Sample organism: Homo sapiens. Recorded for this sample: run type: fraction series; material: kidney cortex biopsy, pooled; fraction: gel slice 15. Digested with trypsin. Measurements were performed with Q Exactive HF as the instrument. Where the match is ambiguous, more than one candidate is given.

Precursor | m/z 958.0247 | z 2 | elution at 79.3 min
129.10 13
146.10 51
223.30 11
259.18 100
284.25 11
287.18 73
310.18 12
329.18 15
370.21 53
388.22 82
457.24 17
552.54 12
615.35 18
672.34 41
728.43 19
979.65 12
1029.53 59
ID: [Delta:H(2)C(2)]-IFTLNLSAPFISQFYK, probability 90%
Modified residues: an acetaldehyde adduct on the N-terminus
Error: +3.0 ppm
Share of listed intensity explained: 84%
Cleavages seen: 8 of 15
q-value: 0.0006
Protein: Adenosine kinase (ADK, P55263)
Neutral mass: 1914.035 Da
Order not shown by the fragments: I1-F2, L4-N5, S7-A8, P9-I11, S12-Q13, Y15-K16
Explained peaks:
m/z 129.10: y1-H2O
m/z 259.18: a2
m/z 287.18: b2
m/z 310.18: y2
m/z 329.18: internal-TLN
m/z 370.21: b3-H2O
m/z 388.22: b3
m/z 457.24: y3
m/z 615.35: b5
m/z 672.34: y5
m/z 728.43: b6
m/z 1029.53: y8